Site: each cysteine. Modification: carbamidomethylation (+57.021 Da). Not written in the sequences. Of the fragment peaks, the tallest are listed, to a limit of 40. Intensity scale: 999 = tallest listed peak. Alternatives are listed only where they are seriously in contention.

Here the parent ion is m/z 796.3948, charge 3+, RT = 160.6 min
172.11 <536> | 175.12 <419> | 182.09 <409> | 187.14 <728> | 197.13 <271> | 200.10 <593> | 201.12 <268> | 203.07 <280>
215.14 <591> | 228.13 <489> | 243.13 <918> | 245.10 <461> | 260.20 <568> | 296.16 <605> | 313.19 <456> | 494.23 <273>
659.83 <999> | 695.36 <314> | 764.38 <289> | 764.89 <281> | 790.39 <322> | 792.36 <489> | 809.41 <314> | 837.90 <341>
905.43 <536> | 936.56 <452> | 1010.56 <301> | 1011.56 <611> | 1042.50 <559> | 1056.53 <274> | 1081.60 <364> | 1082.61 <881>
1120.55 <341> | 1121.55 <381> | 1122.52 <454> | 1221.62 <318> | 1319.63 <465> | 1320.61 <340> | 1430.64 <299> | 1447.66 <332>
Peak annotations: 260.20 y2 +IK; 792.36 y6; 905.43 y7 +L; 1042.50 y8 +H; 1447.66 y11 +QNY; 837.90 y13++ +NI; 200.10 b2 +QA; 313.19 b3 +L; 1430.64 y11-NH3; 1121.55 y19-NH3++; 182.09 b2-H2O; 296.16 b3-NH3; 809.41 b8-H2O; 172.11 a2; 790.39 prec-H2O+++
Possible sequences: {"QALESALNIQNYHLECNEIK": "fairly confident, 90%"}
Mods: only the fixed ones; Molecular formula: C102H163N29O35S; Mass error: +1.6 ppm; Intensity explained: 37%; Bond coverage: 8 of 19; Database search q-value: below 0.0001; Precursor neutral mass: 2386.163 Da

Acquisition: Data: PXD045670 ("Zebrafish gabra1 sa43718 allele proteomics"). Sample origin: Danio rerio. Recorded for this sample: material: whole brain homogenate. Enzyme used for proteolysis: trypsin. Spectra from Q Exactive.